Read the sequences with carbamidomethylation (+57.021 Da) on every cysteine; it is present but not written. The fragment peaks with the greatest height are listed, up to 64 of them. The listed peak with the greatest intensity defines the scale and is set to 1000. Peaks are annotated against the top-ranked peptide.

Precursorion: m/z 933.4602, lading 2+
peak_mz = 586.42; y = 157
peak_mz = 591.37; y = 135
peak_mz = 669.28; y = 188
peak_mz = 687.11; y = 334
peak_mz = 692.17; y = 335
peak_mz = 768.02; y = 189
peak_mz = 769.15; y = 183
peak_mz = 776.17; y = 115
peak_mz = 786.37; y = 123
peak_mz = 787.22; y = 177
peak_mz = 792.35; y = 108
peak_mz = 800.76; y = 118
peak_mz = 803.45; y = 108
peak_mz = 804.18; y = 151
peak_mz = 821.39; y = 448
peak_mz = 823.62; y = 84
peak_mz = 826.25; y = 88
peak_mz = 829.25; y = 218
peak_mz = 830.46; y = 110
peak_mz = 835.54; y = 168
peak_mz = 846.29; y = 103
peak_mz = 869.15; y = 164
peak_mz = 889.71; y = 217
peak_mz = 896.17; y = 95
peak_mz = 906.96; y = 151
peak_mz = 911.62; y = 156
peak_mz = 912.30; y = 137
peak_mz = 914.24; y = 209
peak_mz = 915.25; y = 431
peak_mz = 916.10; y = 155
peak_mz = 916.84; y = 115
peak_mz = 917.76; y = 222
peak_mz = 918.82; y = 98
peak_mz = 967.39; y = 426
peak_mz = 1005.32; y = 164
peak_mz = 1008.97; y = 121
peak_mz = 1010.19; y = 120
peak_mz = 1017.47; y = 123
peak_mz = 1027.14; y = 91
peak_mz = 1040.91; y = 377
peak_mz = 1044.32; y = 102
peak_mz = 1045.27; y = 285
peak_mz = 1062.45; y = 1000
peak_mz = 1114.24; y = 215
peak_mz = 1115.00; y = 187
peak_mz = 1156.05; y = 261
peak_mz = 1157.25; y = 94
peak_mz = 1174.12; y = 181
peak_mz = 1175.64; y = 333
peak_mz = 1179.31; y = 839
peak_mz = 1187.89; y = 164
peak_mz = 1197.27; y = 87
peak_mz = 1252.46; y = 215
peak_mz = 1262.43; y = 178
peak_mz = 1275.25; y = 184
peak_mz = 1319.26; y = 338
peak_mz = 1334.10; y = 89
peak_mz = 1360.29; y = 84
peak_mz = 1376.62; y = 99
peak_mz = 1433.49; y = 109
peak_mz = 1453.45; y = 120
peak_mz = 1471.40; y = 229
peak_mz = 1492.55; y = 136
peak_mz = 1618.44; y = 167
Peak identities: [(591.37, "y5"), (692.17, "y6 +T"), (821.39, "y7 +E"), (1005.32, "y9 +AL"), (1062.45, "y10 +G"), (1175.64, "y11 +L"), (1262.43, "y12 +S"), (1319.26, "y13 +G"), (1433.49, "y14 +N"), (889.71, "y17^2 +TDE"), (804.18, "b8"), (1045.27, "b11 +GAL"), (1275.25, "b13 +ET"), (1376.62, "b14 +T"), (1618.44, "b16 +LE"), (1044.32, "y10-18"), (787.22, "b8-17"), (914.24, "b10-18"), (915.25, "b10-17"), (776.17, "a8"), (916.10, "b10-17 iso1")]
Candidates, best first:
1) STDENGSLGALETTLETK: 99%
Modified residues: none; Elemental formula: C76H128N20O34; Cleavages seen: 12 of 17; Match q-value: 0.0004; Neutral mass: 1864.906 Da; Order not shown by the fragments: T2-E4, A10-L11, L15-E16, T17-K18

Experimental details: The biological source of the sample is Trichococcus patagoniensis. Sample conditions: strain: DSM 18806T; material: cells; treatment: growth at 30 °C; extract: French press lysate, in-gel tryptic digest; fraction: gel slice a. Proteolysis was carried out with trypsin. MS2 spectra: CID, acquired on LTQ Orbitrap. Fragment m/z values are accurate only to about 0.5.